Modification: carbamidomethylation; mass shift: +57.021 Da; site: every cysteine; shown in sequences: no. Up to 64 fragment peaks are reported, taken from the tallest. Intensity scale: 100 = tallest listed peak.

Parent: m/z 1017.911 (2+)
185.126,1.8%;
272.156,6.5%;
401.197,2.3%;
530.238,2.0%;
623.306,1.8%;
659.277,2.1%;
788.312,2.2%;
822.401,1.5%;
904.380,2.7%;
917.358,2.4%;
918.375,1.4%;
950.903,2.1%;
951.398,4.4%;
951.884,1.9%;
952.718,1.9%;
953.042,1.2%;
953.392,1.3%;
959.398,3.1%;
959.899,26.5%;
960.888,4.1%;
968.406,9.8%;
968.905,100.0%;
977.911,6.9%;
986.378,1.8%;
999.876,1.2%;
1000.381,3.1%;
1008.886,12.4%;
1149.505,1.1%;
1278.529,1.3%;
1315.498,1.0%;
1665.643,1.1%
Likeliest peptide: ER[+10.0083]QAQAQES[+79.9663]EEEEESR[+10.0083]
Confidence: 0.99
Alternative assignments: none found
Mods: a heavy SILAC label on R2, phosphorylation on S9 and a heavy SILAC label on R16
Elemental formula: C62[13C]12H120N17[15N]8O39P
Theoretical neutral mass: 2033.8078 Da
Explained intensity: 68%
Bond coverage: 10 of 15
Observed mass: 2033.807 Da
Assigned peaks:
185.126,1.8% <y1>;
272.156,6.5% <y2>;
401.197,2.3% <y3>;
530.238,2.0% <y4>;
623.306,1.8% <b5>;
659.277,2.1% <y5>;
788.312,2.2% <y6>;
822.401,1.5% <b7>;
904.380,2.7% <y15-H3PO4++>;
917.358,2.4% <y7>;
918.375,1.4% <y7 isotope>;
950.903,2.1% <?>;
951.398,4.4% <?>;
951.884,1.9% <?>;
952.718,1.9% <?>;
953.042,1.2% <?>;
953.392,1.3% <y15++>;
959.398,3.1% <?>;
959.899,26.5% <?>;
960.888,4.1% <?>;
968.406,9.8% <?>;
968.905,100.0% <prec-H3PO4++>;
977.911,6.9% <?>;
986.378,1.8% <y8-H3PO4>;
999.876,1.2% <?>;
1000.381,3.1% <?>;
1008.886,12.4% <prec-H2O++>;
1149.505,1.1% <b10-H3PO4>;
1278.529,1.3% <b11-H3PO4>;
1315.498,1.0% <?>;
1665.643,1.1% <b14-H3PO4>

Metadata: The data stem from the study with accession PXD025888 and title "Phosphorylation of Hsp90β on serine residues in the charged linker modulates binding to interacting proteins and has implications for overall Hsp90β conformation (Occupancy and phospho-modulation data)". Sampled organism(s): Homo sapiens. The instrument used was Orbitrap Fusion.